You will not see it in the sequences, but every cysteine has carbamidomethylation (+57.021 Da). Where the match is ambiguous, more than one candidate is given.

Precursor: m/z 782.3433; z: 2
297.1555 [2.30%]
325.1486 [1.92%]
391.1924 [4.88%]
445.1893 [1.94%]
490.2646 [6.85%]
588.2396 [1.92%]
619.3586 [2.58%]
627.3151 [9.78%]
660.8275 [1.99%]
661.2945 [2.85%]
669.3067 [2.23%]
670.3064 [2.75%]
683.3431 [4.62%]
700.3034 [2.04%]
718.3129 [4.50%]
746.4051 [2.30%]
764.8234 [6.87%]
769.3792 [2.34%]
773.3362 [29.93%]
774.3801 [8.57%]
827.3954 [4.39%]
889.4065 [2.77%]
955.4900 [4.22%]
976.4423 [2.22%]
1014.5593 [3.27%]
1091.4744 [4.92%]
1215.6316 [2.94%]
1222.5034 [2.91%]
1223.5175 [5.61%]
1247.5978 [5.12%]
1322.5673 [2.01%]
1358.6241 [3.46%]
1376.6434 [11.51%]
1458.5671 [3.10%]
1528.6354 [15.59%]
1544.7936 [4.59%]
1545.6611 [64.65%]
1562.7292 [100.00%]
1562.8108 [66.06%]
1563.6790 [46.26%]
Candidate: QNVMDSDFHVSER, probability 99%
Modified residues: none
Protein: Antithrombin-III (LOC113040139, A0A6P6J8N2)
Protein positions: 248-260
Measured neutral mass: 1562.672 Da
Peak identities:
mz,ion
325.1486,b(3)-NH3
391.1924,y(3)
490.2646,y(4)
588.2396,b(5)
627.3151,y(5)
661.2945,y(11)²⁺
718.3129,y(12)²⁺
773.3362,precursor-H2O²⁺
774.3801,y(6)
889.4065,y(7)
976.4423,y(8)
1091.4744,y(9)
1222.5034,y(10)
1563.6790,precursor

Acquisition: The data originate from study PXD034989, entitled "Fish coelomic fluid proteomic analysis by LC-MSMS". Cleaved with trypsin. Analysis was carried out on timsTOF Pro.